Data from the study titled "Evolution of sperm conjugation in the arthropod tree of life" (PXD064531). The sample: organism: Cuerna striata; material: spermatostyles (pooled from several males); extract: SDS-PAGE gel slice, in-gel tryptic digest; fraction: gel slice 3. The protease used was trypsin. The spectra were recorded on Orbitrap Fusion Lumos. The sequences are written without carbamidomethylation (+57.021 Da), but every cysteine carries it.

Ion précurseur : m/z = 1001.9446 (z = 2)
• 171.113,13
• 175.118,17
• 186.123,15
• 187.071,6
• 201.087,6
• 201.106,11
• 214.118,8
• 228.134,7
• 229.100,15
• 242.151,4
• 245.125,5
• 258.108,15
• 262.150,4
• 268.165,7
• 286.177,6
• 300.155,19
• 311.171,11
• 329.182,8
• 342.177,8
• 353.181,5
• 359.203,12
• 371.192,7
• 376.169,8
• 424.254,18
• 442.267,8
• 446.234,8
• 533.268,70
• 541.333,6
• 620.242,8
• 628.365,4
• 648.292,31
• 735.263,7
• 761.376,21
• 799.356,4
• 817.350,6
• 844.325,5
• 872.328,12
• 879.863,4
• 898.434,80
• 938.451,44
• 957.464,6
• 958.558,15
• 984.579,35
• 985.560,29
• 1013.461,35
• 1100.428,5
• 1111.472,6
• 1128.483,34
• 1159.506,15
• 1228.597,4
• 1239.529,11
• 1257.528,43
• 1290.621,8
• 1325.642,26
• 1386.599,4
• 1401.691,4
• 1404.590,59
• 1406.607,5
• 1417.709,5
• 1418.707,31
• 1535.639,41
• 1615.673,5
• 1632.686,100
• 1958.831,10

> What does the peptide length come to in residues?
The peptide is 18 residues long.

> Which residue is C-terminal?
Arginine, R.

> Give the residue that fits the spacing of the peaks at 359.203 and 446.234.
The observed gap, 87.031, agrees with the residue mass of serine (S), 87.032.

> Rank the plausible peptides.
LGEAPMFEDDHLDSSPSR
Match confidence: 99%

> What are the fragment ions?
171.11,b2
175.12,y1
187.07,GE internal
201.09,EA internal
201.11,PM-28 internal
229.10,PM internal
245.13,y2-17
258.11,GEA internal
262.15,y2
300.16,b3
342.18,y3-17
353.18,b4-18
359.20,y3
371.19,b4
376.17,PMF internal
446.23,y4
533.27,y5
648.29,y6
735.26,PMFEDD internal
761.38,y7
898.43,y8
1013.46,y9
1128.48,y10
1239.53,y11-18
1257.53,y11
1386.60,y12-18
1404.59,y12
1535.64,y13
1615.67,y14-17
1632.69,y14